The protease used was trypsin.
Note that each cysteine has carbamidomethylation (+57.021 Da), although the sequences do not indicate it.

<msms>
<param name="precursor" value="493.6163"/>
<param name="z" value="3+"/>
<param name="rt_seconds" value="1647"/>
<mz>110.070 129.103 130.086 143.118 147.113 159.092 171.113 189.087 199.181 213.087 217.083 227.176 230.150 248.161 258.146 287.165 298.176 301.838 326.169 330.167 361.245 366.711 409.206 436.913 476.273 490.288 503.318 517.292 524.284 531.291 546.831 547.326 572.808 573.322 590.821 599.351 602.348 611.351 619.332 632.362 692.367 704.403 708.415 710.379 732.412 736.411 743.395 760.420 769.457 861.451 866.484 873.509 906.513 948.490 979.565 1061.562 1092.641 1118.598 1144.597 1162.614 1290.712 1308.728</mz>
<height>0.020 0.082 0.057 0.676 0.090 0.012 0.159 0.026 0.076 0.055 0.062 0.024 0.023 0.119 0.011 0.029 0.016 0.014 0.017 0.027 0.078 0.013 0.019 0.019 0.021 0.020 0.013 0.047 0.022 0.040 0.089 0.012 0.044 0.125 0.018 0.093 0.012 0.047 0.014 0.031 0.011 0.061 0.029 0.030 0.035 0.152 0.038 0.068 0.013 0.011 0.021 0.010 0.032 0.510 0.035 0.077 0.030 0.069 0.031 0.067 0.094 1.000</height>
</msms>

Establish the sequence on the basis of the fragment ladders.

The neutral mass of the precursor (m/z 493.6163, 3+) is 1477.827 Da.

y series, C-terminal end first, starting from the mass of water plus a proton (19.018):
y1 147.113: +128.095 = K
y2 248.161: +101.048 = T
y3 361.245: +113.084 = L/I
y4 476.273: +115.028 = D
y5 573.322: +97.049 = P
y6 710.379: +137.057 = H
y7 866.484: +156.105 = R
y8 979.565: +113.081 = L/I
y9 1092.641: +113.076 = L/I
y11 1308.728: +216.087 = a gap that may be D + T, or E + S (this step gives no order)
From the last y ion up to MH+: 170.11 = a gap that may be A + V, or G + L/I (this step gives no order)

Reading from the N-terminal end, the b series starts at a proton (1.007):
b2 171.113: +170.106 = a gap that may be A + V, or G + L/I (this step gives no order)
b3 258.146: +87.033 = S
b? 769.457: +511.311 = a gap of unknown composition
b? 906.513: +137.056 = H
b? 1118.598: +212.085 = a gap that may be D + P (this step gives no order)
From the last b ion up to MH+ less water: 342.23 = a gap of unknown composition

Between the cleavages of b 258.146 and y 1092.641, by the precursor mass: 129.05 = E

These singly charged ions give only part of the sequence: <gap 170.106>SELLRHPDLTK. Read L as L or I.

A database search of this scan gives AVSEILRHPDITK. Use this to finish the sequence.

Gap 170.106 -> AV (170.106)
The peptide's calculated mass is 1477.825 Da.

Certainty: very high, 99%
Peak labels: 1308.728 is y11, 143.118 is a2, 171.113 is b2, 573.322 is y5, 248.161 is y2, 1290.712 is y11-H2O, 147.113 is y1, 546.831 is y9++, 129.103 is y1-H2O, 361.245 is y3, 1118.598 is b10, 217.083 is internal SE, 704.403 is y12++, 130.086 is y1-NH3, 213.087 is internal PD, 611.351 is y10++, 979.565 is y8, 906.513 is b8, 1092.641 is y9, 710.379 is y6, 287.165 is y5++, 330.167 is internal SEI, 189.087 is internal SE-CO, 230.150 is a3, 866.484 is y7, 476.273 is y4, 110.070 is Imm-H, 490.288 is y8++, 436.913 is y11+++, 326.169 is internal PDI, 769.457 is b7, 602.348 is y10-H2O++, 258.146 is b3, 692.367 is y6-H2O
Another precursor seems to contribute: LLQEATAIK/2 at m/z 493.80, with 227.176 is b2, 503.318 is y5, 632.362 is y6, 760.420 is y7, 873.509 is y8